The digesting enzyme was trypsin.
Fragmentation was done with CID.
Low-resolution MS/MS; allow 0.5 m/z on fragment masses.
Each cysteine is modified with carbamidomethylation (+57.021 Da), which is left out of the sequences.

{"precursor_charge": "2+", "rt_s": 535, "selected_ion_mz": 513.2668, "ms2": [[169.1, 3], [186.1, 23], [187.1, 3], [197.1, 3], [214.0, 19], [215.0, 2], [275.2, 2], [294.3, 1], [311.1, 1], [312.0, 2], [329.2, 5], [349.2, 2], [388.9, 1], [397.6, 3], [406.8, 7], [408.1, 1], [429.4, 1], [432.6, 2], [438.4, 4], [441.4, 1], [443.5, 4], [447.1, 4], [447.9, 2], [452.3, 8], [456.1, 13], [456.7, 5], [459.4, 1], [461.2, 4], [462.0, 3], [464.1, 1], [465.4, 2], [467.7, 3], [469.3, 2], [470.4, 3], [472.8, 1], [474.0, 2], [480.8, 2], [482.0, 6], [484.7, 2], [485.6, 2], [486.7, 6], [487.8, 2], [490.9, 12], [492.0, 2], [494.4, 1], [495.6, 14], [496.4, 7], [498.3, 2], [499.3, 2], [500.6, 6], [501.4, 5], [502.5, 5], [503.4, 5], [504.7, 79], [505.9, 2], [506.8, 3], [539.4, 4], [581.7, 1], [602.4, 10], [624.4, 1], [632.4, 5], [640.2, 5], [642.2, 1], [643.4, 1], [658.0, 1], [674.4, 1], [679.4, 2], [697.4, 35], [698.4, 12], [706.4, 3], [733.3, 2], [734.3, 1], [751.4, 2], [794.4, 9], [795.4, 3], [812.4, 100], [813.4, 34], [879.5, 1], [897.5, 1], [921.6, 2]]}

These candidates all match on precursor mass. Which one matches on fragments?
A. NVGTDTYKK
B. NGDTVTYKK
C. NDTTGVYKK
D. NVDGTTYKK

D.

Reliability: almost certain
Labelled peaks:
m/z 438.4: y3 +YKK
m/z 539.4: y4 +T
m/z 640.2: y5 +T
m/z 697.4: y6 +G
m/z 349.2: y6^2
m/z 812.4: y7 +D
m/z 406.8: y7^2
m/z 456.1: y8^2 +V
m/z 214.0: b2 +NV
m/z 329.2: b3 +D
m/z 794.4: y7-H2O
m/z 197.1: b2-NH3
m/z 312.0: b3-NH3
m/z 186.1: a2
m/z 698.4: y6 isotope
m/z 813.4: y7 isotope